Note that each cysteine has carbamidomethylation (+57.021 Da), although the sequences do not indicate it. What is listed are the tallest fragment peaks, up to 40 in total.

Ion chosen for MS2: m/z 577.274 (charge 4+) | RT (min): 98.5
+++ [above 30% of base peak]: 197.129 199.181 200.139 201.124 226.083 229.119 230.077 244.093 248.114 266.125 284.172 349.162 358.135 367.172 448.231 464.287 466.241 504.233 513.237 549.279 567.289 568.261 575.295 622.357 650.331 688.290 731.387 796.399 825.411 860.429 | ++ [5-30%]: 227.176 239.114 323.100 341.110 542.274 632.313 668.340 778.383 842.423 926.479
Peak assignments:
mz,ion
284.172,y2 +HK
575.295,y5 +GYA
731.387,y7 +GV
860.429,y8 +E
230.077,b2 +ND
842.423,y8-H2O
Peptide: NDNVPHM[Oxidation]YAAFAVEGVGYAHK - 90%
Modified residues: oxidation on M7
Chemical formula: C103H148N28O31S
Monoisotopic mass: 2305.0586 Da
Intensity explained: 14%
Protein match: Cytochrome b-c1 complex subunit 1, mitochondrial (ucr-1, P98080)
Protein positions: 267-287
Measured neutral mass: 2305.067 Da
Residues the ladder does not order: N1-D2, N3-V13, G15-V16, G17-A19, H20-K21

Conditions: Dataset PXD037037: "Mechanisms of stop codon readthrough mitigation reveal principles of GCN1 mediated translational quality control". Species in the dataset: Caenorhabditis elegans and Homo sapiens. Digested with trypsin. For these measurements the instrument was Q Exactive HF and fragmentation was done by HCD.